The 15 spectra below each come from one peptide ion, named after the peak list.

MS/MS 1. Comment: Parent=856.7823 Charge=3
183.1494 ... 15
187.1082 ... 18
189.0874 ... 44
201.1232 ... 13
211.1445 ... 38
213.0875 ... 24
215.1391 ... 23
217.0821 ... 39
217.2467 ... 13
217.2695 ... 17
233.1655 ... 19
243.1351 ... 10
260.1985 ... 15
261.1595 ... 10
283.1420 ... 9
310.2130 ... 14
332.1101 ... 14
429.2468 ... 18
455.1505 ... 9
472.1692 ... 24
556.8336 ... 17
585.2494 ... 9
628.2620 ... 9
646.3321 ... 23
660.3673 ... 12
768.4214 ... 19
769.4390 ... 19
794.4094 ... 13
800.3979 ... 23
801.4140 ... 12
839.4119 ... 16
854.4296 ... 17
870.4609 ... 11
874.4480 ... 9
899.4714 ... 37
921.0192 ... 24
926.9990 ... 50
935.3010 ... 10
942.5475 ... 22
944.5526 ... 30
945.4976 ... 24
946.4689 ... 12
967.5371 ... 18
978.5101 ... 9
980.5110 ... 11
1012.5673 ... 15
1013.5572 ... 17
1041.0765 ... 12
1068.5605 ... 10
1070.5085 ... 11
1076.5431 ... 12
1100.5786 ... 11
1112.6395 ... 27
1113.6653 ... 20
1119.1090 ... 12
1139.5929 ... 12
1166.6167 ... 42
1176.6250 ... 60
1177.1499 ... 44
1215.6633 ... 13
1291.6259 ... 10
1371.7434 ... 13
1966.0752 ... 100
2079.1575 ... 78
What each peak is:
- 189.09: a(2)
- 213.09: internal-PD
- 215.14: internal-TL
- 217.08: b(2)
- 260.20: y(2)
- 332.11: b(3)
- 472.17: b(5)-H2O
- 556.83: y(10)²⁺
- 585.25: b(6)-H2O
- 870.46: y(16)²⁺
- 927.00: y(17)²⁺
- 944.55: y(8)
- 967.54: b(9)-H2O
- 1112.64: y(10)
- 1119.11: y(21)²⁺
- 1176.63: y(22)²⁺
- 1371.74: y(13)
- 1966.08: y(18)
- 2079.16: y(19)
Leading candidate: SEDSALIIRPDSGDPAETLLEVIK
Chance of being right: 0.90

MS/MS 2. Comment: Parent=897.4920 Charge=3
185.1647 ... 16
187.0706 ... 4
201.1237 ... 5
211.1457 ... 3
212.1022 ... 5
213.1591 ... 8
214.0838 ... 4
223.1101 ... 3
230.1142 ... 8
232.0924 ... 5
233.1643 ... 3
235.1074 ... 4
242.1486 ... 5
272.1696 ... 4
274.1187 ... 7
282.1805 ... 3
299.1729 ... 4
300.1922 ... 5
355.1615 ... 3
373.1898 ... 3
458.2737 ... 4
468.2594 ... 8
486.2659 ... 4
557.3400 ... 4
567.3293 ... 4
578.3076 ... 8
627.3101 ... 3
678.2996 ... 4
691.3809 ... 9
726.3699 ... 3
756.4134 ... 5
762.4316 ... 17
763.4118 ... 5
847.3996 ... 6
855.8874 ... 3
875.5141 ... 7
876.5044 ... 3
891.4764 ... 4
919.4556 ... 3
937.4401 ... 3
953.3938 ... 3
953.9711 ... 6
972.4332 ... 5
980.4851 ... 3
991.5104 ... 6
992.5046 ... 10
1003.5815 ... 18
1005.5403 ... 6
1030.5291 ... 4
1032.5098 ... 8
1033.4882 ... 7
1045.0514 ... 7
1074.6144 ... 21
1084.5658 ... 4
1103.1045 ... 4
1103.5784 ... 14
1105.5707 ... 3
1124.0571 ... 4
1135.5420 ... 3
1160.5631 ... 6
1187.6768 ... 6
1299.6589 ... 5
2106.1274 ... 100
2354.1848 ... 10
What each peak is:
- 185.16: a(2)
- 201.12: internal-LS
- 213.16: b(2)
- 242.15: internal-QL
- 274.12: internal-SW
- 282.18: b(3)-H2O
- 299.17: internal-IAN
- 300.19: b(3)
- 373.19: internal-SWV
- 468.26: b(4)-H2O
- 486.27: b(4)
- 567.33: b(5)-H2O
- 578.31: y(5)
- 678.30: internal-PSNNHQ
- 691.38: y(6)
- 762.43: y(7)
- 875.51: y(8)
- 891.48: prec-H2O³⁺
- 980.49: b(9)-NH3
- 1003.58: y(10)
- 1045.05: y(20)-NH3²⁺
- 1074.61: y(11)
- 1103.10: y(21)²⁺
- 1187.68: y(12)
- 2106.13: y(20)
Leading candidate: VLSWVPSNNHQLQLAGALAIANFAR
Chance of being right: 0.90

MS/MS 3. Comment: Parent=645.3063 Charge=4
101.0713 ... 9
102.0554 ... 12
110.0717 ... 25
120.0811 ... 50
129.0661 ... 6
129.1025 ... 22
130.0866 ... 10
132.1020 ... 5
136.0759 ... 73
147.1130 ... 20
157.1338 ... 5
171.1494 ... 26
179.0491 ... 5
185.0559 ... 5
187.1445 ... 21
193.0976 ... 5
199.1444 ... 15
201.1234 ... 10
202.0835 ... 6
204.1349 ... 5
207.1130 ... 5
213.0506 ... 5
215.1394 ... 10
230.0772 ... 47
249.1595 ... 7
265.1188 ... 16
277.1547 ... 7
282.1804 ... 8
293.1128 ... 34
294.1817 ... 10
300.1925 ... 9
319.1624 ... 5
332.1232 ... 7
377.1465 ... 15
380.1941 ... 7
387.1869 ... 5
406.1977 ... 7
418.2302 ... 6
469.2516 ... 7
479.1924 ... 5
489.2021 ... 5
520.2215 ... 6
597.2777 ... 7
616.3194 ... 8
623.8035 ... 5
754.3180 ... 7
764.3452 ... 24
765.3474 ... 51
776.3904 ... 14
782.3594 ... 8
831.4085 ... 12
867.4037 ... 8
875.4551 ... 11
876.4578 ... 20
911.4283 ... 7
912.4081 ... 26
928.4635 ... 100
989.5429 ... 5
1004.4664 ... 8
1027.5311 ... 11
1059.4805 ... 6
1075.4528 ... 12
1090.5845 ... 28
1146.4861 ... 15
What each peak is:
- 101.07: a(2)
- 102.06: E immonium
- 110.07: H immonium
- 120.08: F immonium
- 129.07: b(2)
- 129.10: y(1)-H2O
- 130.09: y(1)-NH3
- 136.08: Y immonium
- 147.11: y(1)
- 406.20: internal-IYE
- 469.25: y(4)
- 597.28: internal-PSQFH
- 616.32: y(5)
- 831.41: y(7)
- 911.43: y(8)-NH3
- 928.46: y(8)
- 1027.53: y(9)
- 1075.45: b(10)
- 1146.49: b(11)
Leading candidate: AGEDMHTIGYAIYEVPSQFHGQK
Chance of being right: 0.90

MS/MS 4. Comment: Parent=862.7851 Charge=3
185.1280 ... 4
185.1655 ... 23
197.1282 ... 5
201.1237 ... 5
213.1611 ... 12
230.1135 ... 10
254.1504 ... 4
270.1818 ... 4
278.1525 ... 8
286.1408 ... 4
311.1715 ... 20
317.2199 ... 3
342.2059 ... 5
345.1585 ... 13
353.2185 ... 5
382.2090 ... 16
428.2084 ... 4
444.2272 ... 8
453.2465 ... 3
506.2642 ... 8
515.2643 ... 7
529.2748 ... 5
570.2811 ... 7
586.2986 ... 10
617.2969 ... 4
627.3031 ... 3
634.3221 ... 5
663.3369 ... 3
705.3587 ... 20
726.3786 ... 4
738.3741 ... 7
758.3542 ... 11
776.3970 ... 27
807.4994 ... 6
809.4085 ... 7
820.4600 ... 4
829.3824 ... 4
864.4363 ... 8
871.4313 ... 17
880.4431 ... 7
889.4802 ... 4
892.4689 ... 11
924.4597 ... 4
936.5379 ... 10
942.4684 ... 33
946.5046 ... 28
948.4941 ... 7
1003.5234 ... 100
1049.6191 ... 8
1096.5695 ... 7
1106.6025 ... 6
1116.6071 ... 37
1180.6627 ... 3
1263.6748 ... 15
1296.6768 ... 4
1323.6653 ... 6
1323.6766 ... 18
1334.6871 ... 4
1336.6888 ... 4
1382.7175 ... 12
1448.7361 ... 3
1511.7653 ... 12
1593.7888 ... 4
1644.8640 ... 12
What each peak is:
- 185.13: b(2)
- 197.13: internal-PV
- 278.15: y(2)
- 286.14: internal-GDL
- 311.17: internal-PVN
- 345.16: b(3)
- 382.21: internal-APVN
- 444.23: b(4)
- 506.26: y(4)
- 515.26: b(5)
- 529.27: internal-PVNAF
- 586.30: b(6)
- 617.30: y(5)-NH3
- 634.32: y(5)
- 705.36: y(6)
- 758.35: b(8)
- 776.40: y(7)
- 871.43: b(9)
- 889.48: y(8)
- 924.46: b(10)-H2O
- 942.47: b(10)
- 946.50: y(9)
- 1003.52: y(10)
- 1116.61: y(11)
- 1263.67: y(12)
- 1323.68: b(14)
- 1644.86: y(16)
Leading candidate: LAC[Carbamidomethyl]VAAGDLAPVNAFIGGLAAQEVMK
Chance of being right: 0.99

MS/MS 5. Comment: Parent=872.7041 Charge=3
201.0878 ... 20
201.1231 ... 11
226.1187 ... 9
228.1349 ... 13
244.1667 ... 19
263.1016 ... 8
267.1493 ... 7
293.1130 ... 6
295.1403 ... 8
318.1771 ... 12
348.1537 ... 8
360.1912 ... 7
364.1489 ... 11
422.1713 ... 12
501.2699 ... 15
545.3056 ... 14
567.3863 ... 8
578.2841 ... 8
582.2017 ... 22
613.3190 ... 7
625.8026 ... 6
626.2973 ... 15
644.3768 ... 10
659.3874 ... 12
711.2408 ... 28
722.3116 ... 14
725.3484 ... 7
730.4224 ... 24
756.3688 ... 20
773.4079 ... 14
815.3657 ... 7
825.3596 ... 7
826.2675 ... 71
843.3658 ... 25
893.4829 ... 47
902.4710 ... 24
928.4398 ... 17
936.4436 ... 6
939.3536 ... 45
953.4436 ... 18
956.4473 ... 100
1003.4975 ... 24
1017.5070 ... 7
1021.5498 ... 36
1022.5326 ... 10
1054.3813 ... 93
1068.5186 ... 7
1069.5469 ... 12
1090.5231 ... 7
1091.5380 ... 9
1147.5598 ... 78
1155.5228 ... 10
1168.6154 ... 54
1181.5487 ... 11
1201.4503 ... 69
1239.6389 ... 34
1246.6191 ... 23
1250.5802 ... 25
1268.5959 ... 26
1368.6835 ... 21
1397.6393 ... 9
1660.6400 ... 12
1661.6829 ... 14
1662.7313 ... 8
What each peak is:
- 201.09: b(2)
- 226.12: internal-PGA
- 263.10: internal-FD
- 348.15: b(3)
- 422.17: y(3)
- 582.20: y(4)
- 625.80: b(12)-H2O²⁺
- 626.30: b(12)-NH3²⁺
- 711.24: y(5)
- 815.37: a(7)
- 825.36: b(7)-H2O
- 826.27: y(6)
- 843.37: b(7)
- 939.35: y(7)
- 953.44: b(17)²⁺
- 956.45: b(8)
- 1054.38: y(8)
- 1181.55: b(11)
- 1201.45: y(9)
- 1250.58: b(12)-H2O
- 1268.60: b(12)
- 1397.64: b(13)-H2O
- 1660.64: y(14)
Leading candidate: AEFEQTHIPGASFFDIDEC[Carbamidomethyl]C[Carbamidomethyl]DK
Chance of being right: 0.99

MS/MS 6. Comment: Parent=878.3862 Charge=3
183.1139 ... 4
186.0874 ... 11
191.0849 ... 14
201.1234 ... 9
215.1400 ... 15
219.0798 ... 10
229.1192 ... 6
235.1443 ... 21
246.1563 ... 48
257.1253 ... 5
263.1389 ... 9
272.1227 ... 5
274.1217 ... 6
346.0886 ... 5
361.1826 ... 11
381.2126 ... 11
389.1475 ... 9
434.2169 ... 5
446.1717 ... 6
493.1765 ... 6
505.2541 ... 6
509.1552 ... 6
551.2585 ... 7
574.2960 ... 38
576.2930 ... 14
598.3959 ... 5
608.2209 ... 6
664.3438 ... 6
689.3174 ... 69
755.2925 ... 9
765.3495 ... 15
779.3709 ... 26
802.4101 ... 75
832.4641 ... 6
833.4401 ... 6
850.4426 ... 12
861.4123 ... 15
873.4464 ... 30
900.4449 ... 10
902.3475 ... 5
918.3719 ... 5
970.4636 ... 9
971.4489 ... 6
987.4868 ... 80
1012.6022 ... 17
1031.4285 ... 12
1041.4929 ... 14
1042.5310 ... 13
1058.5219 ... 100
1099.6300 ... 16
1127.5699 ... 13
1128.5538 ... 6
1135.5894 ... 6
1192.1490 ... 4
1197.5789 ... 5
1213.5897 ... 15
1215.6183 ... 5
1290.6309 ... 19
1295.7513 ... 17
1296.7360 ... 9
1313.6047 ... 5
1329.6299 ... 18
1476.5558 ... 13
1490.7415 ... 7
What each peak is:
- 186.09: internal-AN
- 201.12: internal-LD-CO
- 229.12: internal-LD
- 235.14: a(2)
- 246.16: y(2)
- 257.13: internal-ANA
- 263.14: b(2)
- 272.12: internal-DGV
- 274.12: internal-C[Carbamidomethyl]L
- 346.09: internal-DDD
- 361.18: y(3)
- 389.15: internal-C[Carbamidomethyl]LD
- 446.17: internal-C[Carbamidomethyl]LDG
- 509.16: internal-YDDD
- 574.30: y(5)
- 608.22: b(5)
- 689.32: y(6)
- 755.29: b(6)
- 802.41: y(7)
- 873.45: y(8)
- 902.35: b(7)
- 970.46: y(9)-NH3
- 987.49: y(9)
- 1041.49: y(10)-NH3
- 1058.52: y(10)
- 1197.58: y(12)-NH3
- 1329.63: y(13)
- 1476.56: b(12)
Leading candidate: VYDDDFFEC[Carbamidomethyl]LDGVANALDNVDAR
Chance of being right: 0.99

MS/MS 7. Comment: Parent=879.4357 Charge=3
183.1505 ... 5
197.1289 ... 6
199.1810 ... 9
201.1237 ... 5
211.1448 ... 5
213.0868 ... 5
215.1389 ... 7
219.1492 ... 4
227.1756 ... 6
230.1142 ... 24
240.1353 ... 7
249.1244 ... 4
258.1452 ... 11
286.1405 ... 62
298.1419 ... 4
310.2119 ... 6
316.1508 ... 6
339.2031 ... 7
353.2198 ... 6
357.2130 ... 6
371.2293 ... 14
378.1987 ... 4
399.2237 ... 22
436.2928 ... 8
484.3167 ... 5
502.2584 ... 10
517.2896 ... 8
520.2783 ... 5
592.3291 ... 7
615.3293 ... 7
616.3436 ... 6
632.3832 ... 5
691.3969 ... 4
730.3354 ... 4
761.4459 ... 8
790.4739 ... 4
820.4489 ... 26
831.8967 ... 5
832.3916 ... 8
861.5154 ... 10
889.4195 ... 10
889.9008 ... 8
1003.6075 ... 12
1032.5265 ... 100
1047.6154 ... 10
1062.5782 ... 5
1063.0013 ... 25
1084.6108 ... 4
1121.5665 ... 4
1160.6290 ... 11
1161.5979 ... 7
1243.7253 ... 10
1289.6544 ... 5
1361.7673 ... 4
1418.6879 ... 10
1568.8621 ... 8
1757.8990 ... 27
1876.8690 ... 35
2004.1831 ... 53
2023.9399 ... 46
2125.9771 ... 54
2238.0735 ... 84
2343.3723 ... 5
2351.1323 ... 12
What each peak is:
- 197.13: internal-LT-H2O
- 199.18: internal-LI-CO
- 213.09: internal-PD
- 215.14: internal-LT
- 227.18: internal-LI
- 249.12: internal-TF
- 258.15: a(3)
- 286.14: b(3)
- 371.23: a(4)
- 399.22: b(4)
- 517.29: y(4)
- 820.45: y(7)
- 831.90: y(14)²⁺
- 832.39: y(14)²⁺+i
- 1032.53: y(9)
- 1063.00: y(18)²⁺
- 1160.63: y(10)
- 1289.65: y(11)
- 1876.87: y(16)
- 2023.94: y(17)
- 2238.07: y(19)
- 2351.13: y(20)
Leading candidate: GDLILTFVDDEEEKPDGFVWGVR
Chance of being right: 0.99

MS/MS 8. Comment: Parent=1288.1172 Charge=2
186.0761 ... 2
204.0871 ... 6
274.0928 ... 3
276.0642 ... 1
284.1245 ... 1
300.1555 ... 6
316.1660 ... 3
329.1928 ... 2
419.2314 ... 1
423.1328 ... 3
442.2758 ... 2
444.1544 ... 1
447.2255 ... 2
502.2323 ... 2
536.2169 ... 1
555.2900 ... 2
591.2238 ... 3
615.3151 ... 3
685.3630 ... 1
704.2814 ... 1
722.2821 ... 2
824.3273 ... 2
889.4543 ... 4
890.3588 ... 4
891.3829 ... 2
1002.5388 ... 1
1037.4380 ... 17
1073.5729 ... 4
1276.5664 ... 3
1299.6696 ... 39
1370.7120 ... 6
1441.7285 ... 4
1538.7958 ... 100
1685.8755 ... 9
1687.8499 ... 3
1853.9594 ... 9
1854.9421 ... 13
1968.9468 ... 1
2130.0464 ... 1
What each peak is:
- 276.06: internal-C[Carbamidomethyl]D
- 284.12: internal-DPA
- 300.16: b(3)
- 316.17: internal-PAF
- 329.19: y(3)
- 419.23: a(4)
- 423.13: internal-FC[Carbamidomethyl]D
- 442.28: y(4)
- 444.15: internal-C[Carbamidomethyl]DPA
- 447.23: b(4)
- 536.22: internal-LFC[Carbamidomethyl]D
- 555.29: internal-PAFPAA
- 615.32: internal-PEALGF
- 685.36: y(6)
- 722.28: b(6)
- 889.45: y(8)
- 1002.54: y(9)
- 1037.44: b(9)
- 1073.57: y(10)
- 1276.57: b(12)
- 1299.67: y(12)
- 1370.71: y(13)
- 1441.73: y(14)
- 1538.80: y(15)
- 1685.88: y(16)
- 1853.96: y(18)
Leading candidate: GELFC[Carbamidomethyl]DPAFPAAPEALGFNELGPR
Chance of being right: 0.99

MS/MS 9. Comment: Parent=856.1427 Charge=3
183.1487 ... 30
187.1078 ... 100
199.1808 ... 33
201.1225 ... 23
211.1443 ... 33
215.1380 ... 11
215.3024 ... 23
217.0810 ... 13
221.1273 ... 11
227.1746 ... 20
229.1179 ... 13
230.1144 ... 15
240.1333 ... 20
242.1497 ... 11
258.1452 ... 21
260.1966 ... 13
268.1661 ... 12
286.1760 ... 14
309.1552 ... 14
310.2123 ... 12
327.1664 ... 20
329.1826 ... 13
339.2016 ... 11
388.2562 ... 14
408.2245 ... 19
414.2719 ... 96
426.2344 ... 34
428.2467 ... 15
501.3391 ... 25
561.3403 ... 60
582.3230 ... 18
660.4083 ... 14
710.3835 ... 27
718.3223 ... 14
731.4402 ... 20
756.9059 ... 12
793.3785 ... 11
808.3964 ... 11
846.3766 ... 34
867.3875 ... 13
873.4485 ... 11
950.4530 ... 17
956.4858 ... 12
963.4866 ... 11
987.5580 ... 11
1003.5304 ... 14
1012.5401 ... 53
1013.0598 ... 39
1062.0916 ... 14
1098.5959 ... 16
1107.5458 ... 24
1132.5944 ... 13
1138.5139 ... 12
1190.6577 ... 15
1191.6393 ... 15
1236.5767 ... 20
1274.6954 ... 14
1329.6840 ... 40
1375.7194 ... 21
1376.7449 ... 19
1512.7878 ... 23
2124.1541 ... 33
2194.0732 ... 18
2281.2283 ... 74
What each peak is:
- 187.11: b(2)
- 240.13: internal-VSA-H2O
- 242.15: internal-AVA
- 258.15: internal-VSA
- 260.20: y(2)
- 268.17: b(3)-H2O
- 286.18: b(3)
- 329.18: internal-SAVA
- 388.26: y(3)
- 426.23: b(5)-H2O
- 501.34: y(4)
- 756.91: y(14)²⁺
- 1012.54: y(19)²⁺
- 1062.09: y(20)²⁺
- 1132.59: y(22)-NH3²⁺
- 1190.66: y(23)²⁺
- 1274.70: y(12)
- 1512.79: y(14)
- 2281.23: y(22)
Leading candidate: SVVSAVAVDLLHTDTASNSVVLQLK
Chance of being right: 0.90

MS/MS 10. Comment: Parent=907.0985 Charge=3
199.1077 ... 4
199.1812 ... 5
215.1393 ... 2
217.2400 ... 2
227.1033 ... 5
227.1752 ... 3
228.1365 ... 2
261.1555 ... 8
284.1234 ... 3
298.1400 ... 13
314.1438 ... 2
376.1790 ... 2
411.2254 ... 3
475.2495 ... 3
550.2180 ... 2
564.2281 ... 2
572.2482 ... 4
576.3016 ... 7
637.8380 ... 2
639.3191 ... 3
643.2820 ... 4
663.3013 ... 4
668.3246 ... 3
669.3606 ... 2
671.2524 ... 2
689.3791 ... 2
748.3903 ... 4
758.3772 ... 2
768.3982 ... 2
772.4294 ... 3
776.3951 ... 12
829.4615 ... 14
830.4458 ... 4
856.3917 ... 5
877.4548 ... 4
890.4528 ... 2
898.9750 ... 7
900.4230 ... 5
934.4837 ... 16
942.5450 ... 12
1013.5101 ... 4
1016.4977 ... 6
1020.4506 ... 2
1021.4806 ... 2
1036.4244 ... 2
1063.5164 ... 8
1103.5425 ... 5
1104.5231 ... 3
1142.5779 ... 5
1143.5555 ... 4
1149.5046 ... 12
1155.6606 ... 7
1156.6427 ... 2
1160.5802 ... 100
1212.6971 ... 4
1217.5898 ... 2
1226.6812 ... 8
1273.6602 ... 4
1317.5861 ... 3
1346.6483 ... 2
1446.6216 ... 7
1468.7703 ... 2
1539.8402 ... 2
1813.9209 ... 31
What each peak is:
- 199.11: internal-EP-CO
- 199.18: a(2)
- 215.14: internal-LT
- 227.10: internal-EP
- 227.18: b(2)
- 261.16: y(2)
- 284.12: internal-PEG
- 298.14: internal-EPA
- 376.18: y(3)
- 411.23: internal-PAEL
- 475.25: y(4)
- 576.30: y(5)
- 689.38: y(6)
- 758.38: b(7)-H2O
- 877.45: y(8)
- 934.48: y(9)
- 1020.45: b(9)
- 1063.52: y(10)
- 1142.58: y(11)-H2O
- 1143.56: y(11)-NH3
- 1149.50: b(10)
- 1160.58: y(11)
- 1273.66: y(12)
- 1317.59: b(12)
- 1446.62: b(13)
Leading candidate: LIDDYGVEDEPAELPEGTSLTVDNK
Chance of being right: 0.99

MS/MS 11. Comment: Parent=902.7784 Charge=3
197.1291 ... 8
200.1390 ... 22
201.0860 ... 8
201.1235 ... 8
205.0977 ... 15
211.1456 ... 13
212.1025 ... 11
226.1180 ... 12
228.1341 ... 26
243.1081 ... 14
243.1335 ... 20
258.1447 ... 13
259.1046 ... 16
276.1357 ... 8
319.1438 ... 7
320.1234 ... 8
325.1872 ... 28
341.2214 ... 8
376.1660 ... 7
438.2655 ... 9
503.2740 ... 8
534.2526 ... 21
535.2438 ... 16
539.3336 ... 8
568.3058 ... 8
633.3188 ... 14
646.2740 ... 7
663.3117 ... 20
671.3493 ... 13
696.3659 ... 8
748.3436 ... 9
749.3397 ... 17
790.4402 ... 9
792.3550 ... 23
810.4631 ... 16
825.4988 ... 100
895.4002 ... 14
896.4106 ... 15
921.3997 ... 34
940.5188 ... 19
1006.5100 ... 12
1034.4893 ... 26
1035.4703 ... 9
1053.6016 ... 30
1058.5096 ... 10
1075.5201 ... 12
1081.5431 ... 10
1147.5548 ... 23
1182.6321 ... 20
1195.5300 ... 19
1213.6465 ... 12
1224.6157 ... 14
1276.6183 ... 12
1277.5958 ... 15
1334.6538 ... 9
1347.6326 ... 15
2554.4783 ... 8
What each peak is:
- 200.14: a(2)
- 228.13: b(2)
- 258.14: y(2)-H2O
- 341.22: b(3)
- 503.27: y(5)
- 646.27: y(6)-NH3
- 663.31: y(6)
- 792.36: y(7)
- 921.40: y(8)
- 1034.49: y(9)
- 1058.51: b(10)
- 1147.55: y(10)
- 1276.62: y(11)
- 1347.63: y(12)
Leading candidate: NILIM[Oxidation]AGEEASTIAEIIEEC[Carbamidomethyl]GGLEK
Chance of being right: 0.90

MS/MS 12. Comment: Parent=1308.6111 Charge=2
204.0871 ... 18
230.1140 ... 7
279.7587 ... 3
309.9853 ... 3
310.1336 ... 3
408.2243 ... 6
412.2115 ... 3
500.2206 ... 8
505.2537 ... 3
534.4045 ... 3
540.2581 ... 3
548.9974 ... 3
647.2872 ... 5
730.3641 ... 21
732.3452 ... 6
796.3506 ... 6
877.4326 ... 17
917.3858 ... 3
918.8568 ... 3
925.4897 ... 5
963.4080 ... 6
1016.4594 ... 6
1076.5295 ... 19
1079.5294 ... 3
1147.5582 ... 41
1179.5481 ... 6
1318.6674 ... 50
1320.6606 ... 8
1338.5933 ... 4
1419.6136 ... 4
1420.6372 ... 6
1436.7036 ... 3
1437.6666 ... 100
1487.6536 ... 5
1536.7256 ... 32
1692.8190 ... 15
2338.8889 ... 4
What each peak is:
- 408.22: y(3)
- 500.22: b(5)-H2O
- 647.29: b(6)-H2O
- 796.35: b(7)
- 925.49: y(7)
- 963.41: b(9)-H2O
- 1179.55: b(11)
- 1420.64: y(12)-NH3
- 1437.67: y(12)
- 1487.65: b(14)-H2O
- 1536.73: y(13)
- 1692.82: y(15)
Leading candidate: EGM[Oxidation]ALFMQGVVPDNADQFEINFK
Chance of being right: 0.90

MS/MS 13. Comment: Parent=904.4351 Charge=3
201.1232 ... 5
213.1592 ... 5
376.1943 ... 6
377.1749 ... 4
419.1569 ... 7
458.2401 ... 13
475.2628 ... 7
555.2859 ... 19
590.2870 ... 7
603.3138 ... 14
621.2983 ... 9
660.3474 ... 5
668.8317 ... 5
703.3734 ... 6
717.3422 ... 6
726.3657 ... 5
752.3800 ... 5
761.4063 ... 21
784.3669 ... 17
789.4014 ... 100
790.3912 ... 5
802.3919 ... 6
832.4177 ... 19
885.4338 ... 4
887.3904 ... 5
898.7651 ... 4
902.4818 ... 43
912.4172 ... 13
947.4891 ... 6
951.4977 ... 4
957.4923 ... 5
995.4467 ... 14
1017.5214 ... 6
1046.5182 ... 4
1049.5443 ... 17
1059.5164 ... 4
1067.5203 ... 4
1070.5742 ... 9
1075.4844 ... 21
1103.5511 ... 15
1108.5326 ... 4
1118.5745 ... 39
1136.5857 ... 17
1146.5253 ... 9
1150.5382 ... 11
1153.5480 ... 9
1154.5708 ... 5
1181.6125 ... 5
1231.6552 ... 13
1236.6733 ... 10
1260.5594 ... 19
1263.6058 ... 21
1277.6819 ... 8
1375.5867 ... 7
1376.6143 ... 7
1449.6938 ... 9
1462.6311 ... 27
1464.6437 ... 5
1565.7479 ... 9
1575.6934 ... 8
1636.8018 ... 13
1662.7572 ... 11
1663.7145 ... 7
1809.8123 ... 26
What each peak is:
- 201.12: internal-SI
- 377.17: y(3)
- 458.24: b(4)
- 555.29: b(5)
- 621.30: y(5)
- 660.35: b(12)-NH3²⁺
- 726.37: b(13)²⁺
- 761.41: a(7)
- 784.37: y(6)
- 789.40: b(7)
- 898.77: prec-NH3³⁺
- 902.48: b(8)
- 912.42: y(7)
- 1049.54: b(9)
- 1075.48: y(8)
- 1118.57: b(10)-H2O
- 1136.59: b(10)
- 1146.53: y(9)
- 1231.66: b(11)-H2O
- 1260.56: y(10)
- 1375.59: y(11)
- 1462.63: y(12)
- 1565.75: b(14)
- 1575.69: y(13)
- 1636.80: b(15)
- 1662.76: y(14)
- 1809.81: y(15)
Leading candidate: RTEAPPHIFSISDNAYQYMLSDR
Chance of being right: 0.99

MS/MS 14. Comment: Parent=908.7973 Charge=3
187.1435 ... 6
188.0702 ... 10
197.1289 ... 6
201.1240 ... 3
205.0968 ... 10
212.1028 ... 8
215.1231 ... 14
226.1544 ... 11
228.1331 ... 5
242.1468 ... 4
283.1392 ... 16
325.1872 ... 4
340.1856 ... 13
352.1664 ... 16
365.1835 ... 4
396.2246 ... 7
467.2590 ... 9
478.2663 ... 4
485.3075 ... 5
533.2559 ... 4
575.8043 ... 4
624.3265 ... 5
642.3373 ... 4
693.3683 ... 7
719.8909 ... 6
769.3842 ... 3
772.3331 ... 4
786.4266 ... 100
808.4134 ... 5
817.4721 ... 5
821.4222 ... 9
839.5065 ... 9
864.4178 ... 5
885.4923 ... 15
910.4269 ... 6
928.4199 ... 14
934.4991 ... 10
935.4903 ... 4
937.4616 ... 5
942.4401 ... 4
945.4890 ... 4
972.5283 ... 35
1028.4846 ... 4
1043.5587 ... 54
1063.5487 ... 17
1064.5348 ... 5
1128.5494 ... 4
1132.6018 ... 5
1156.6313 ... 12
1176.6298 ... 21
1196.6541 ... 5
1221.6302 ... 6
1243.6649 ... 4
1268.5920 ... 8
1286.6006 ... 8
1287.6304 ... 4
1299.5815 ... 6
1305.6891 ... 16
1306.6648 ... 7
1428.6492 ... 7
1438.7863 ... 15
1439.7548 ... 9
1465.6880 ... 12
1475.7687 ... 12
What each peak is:
- 197.13: internal-VP
- 201.12: internal-SI
- 212.10: internal-PN
- 283.14: internal-APGG
- 396.22: internal-PGGAI
- 467.26: internal-PGGAIA
- 719.89: y(14)²⁺
- 769.38: y(6)-NH3
- 772.33: b(8)
- 786.43: y(6)
- 885.49: y(7)
- 928.42: b(10)
- 972.53: y(8)
- 1043.56: y(9)
- 1128.55: b(12)
- 1156.63: y(10)
- 1196.65: y(25)-H2O²⁺
- 1268.59: b(14)-H2O
- 1286.60: b(14)
- 1438.79: y(14)
Leading candidate: GPC[Carbamidomethyl]TDGALGVSISAPGGAIASVPNWTLR
Chance of being right: 0.90

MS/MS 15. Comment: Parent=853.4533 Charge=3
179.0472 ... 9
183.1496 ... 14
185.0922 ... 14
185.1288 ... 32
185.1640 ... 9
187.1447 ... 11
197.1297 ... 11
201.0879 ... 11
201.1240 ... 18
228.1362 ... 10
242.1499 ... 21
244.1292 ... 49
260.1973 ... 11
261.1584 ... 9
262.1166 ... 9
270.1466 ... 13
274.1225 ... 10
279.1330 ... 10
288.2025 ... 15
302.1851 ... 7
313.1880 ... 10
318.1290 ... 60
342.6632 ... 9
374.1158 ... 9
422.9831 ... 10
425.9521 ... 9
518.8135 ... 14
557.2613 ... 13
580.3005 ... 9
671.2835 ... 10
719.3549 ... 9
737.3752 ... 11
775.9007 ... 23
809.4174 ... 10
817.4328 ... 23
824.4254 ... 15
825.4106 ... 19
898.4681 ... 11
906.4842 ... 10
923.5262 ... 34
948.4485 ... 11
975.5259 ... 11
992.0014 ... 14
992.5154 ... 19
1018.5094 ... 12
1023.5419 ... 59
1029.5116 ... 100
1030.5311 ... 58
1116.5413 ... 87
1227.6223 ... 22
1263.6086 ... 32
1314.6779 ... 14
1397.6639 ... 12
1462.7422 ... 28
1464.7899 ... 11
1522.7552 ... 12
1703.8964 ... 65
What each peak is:
- 185.13: b(2)
- 228.14: internal-VGA
- 288.20: y(2)
- 817.43: y(6)
- 923.53: b(10)
- 1029.51: y(8)
- 1116.54: y(9)
- 1263.61: y(10)
Leading candidate: ALVGAVNAQVLASTFSPDSQQWIR
Chance of being right: 0.90

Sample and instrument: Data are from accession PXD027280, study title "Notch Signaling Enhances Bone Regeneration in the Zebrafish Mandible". Sample source (organism): Danio rerio. The protease used was trypsin. MS used: Q Exactive HF. Peaks come from MaxQuant's processed lists, in which most multiply charged fragments are given as 1+.